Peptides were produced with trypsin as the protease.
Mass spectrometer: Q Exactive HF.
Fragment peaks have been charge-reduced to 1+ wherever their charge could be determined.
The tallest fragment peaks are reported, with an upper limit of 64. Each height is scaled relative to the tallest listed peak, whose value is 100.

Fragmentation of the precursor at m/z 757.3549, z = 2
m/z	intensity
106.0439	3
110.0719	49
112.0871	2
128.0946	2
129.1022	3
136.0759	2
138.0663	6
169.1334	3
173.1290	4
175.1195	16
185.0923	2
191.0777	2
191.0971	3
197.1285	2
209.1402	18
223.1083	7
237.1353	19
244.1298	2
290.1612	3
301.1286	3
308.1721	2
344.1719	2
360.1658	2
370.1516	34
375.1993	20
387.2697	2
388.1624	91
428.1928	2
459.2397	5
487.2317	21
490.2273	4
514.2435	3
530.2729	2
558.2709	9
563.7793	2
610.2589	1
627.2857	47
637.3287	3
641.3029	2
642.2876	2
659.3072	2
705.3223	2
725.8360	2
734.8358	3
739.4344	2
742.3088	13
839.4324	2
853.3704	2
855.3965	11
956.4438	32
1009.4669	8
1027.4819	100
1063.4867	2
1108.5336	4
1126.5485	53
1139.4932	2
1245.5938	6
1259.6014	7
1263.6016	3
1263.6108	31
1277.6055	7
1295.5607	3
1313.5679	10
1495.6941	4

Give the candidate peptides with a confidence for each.
SYHVATLDHDAER [99%]

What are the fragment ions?
m/z 110.0719: Imm-H
m/z 112.0871: Imm-R-NH3
m/z 136.0759: Imm-Y
m/z 175.1195: y1
m/z 209.1402: int(HV-CO)
m/z 223.1083: a2
m/z 237.1353: int(HV)
m/z 301.1286: int(YH)
m/z 308.1721: int(HVA)
m/z 360.1658: a3
m/z 370.1516: b3-H2O
m/z 375.1993: y3
m/z 388.1624: b3
m/z 487.2317: b4
m/z 490.2273: y4
m/z 514.2435: y9²⁺
m/z 530.2729: a5
m/z 558.2709: b5
m/z 563.7793: y10²⁺
m/z 610.2589: y5-NH3
m/z 627.2857: y5
m/z 641.3029: b6-H2O
m/z 705.3223: y12-NH3²⁺
m/z 742.3088: y6
m/z 855.3965: y7
m/z 956.4438: y8
m/z 1009.4669: y9-H2O
m/z 1027.4819: y9
m/z 1108.5336: y10-H2O
m/z 1126.5485: y10
m/z 1245.5938: y11-H2O
m/z 1263.6108: y11

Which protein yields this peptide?
Thermostable monoacylglycerol lipase (SRIMR7_30395, A0ABY3Z827), residues 222 to 234.

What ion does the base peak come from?
m/z: 1027.4819 | Ion: y9 | Description: the last 9 residues (ATLDHDAER), charge 1+

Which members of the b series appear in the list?
b3, b4 and b5.

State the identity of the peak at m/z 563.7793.
m/z 563.7793 corresponds to y10²⁺, i.e. the last 10 residues (VATLDHDAER), charge 2+.